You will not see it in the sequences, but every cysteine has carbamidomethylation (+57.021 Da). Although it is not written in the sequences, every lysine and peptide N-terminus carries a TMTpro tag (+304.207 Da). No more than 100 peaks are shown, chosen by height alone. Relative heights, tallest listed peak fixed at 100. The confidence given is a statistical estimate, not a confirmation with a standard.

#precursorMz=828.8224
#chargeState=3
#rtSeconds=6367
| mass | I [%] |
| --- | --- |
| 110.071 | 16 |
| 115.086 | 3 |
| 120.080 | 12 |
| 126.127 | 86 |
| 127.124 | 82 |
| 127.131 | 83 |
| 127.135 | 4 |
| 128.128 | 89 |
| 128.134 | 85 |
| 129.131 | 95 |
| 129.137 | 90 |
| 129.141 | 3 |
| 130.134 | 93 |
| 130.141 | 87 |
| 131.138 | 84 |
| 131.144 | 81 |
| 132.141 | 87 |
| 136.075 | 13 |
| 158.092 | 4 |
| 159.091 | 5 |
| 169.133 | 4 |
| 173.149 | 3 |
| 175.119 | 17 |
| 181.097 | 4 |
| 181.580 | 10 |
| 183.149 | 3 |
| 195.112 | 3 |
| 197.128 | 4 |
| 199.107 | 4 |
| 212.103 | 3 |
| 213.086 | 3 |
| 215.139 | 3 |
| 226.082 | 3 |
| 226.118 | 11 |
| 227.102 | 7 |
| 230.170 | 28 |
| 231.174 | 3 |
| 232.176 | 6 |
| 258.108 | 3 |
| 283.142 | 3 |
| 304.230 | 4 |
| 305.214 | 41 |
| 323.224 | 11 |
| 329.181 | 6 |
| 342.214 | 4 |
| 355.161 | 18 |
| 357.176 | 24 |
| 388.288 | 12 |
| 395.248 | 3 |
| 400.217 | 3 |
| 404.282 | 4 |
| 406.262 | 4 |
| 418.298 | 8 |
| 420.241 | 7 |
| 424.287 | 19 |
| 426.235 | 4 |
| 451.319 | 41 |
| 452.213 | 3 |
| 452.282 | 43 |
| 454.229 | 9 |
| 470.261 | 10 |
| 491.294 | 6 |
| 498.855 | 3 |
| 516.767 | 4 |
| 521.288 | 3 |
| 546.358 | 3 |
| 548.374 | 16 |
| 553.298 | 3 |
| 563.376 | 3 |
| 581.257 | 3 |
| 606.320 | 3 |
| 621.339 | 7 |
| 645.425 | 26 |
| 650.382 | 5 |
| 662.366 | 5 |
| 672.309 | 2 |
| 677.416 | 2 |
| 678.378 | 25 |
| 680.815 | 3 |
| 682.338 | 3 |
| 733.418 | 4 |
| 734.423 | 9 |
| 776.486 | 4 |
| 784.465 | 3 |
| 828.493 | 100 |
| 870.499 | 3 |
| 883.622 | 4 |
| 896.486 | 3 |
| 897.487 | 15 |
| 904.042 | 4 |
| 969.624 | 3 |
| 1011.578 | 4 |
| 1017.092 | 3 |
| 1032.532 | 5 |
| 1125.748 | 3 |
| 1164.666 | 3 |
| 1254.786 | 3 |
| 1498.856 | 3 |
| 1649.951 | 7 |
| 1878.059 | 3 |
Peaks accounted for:
| m/z | ion |
|---|---|
| 451.319 | y1 +K |
| 883.622 | y2 +K |
| 498.855 | y3^2+ +L |
| 1125.748 | y4 +E |
| 563.376 | y4^2+ |
| 1254.786 | y5 +E |
| 904.042 | y10^2+ |
| 1017.092 | y12^2+ +PE |
| 452.282 | b1 +F |
| 678.378 | b3 +PE |
| 1032.532 | b6 +PQE |
| 424.287 | a1 |
| 650.382 | a3 |
| 355.161 | internal EPQ |
| 357.176 | internal QEV |
| 452.213 | internal PEPQ |
| 454.229 | internal PQEV |
| 553.298 | internal PQEVV |
| 581.257 | internal PEPQE |
| 682.338 | internal PQEVVE |
| 120.080 | Imm-F |
| 305.214 | tag ion |
| 126.127 | reporter ion |
| 127.124 | reporter ion |
| 127.131 | reporter ion |
| 127.135 | reporter ion |
| 128.128 | reporter ion |
| 128.134 | reporter ion |
| 129.131 | reporter ion |
| 129.137 | reporter ion |
| 129.141 | reporter ion |
| 130.134 | reporter ion |
| 130.141 | reporter ion |
| 131.138 | reporter ion |
| 131.144 | reporter ion |
| 132.141 | reporter ion |
Rank 1: FPEPQEVVEELKK, 0.99
Elemental formula: C96[13C]21H189N19[15N]6O32
Calculated mass: 2483.4457 Da
Intensity explained: 73%
From protein: Selenoprotein H (Selenoh, Q3UQA7)
Protein positions: 101-113
Organism: Mus musculus
Neutral mass: 2483.445 Da

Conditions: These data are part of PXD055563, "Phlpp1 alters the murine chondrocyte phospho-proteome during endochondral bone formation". The sample comes from Mus musculus. Recorded for this sample: material: chondrocytes; extract: total protein (unenriched); fraction: 05. The sample was digested using trypsin. Spectrometer: Orbitrap Fusion Lumos.